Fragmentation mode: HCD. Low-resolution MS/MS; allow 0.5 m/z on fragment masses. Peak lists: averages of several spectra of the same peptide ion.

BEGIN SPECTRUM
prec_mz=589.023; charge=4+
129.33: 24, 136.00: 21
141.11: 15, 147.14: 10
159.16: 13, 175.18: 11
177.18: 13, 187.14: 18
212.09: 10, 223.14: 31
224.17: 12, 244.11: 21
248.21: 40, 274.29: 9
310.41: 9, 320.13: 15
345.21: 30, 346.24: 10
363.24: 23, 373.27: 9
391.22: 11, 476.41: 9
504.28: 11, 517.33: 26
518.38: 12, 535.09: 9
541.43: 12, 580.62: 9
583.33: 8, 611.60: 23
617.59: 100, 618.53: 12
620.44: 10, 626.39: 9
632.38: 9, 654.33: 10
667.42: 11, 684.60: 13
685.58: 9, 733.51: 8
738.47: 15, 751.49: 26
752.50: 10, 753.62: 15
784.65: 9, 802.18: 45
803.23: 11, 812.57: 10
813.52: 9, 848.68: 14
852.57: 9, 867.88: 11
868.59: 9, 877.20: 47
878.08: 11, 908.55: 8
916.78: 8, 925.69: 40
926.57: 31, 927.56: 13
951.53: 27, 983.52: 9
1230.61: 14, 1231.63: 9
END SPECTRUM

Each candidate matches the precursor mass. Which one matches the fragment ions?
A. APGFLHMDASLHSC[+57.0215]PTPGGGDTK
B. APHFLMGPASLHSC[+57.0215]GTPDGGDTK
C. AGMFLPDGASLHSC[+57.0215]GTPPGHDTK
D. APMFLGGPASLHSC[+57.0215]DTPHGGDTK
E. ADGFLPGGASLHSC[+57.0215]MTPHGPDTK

E. Matches among the b and y ions: 6 for A, 9 for B, 14 for C, 10 for D and 22 for E.

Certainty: secure
Assigned peaks:
147.14 y1
248.21 y2
363.24 y3
517.33 y5
654.33 y6
852.57 y8
983.52 y9
1230.61 y11
684.60 y12 2+
784.65 y14 2+
848.68 y16 2+
877.20 y17 2+
925.69 y18 2+
617.59 y18 3+
187.14 b2
244.11 b3
391.22 b4
504.28 b5
802.18 b16 2+
345.21 y3-H2O
373.27 b4-H2O
583.33 b6-H2O
159.16 a2
751.49 y7 or b15 2+
518.38 y5 isotope
1231.63 y11 isotope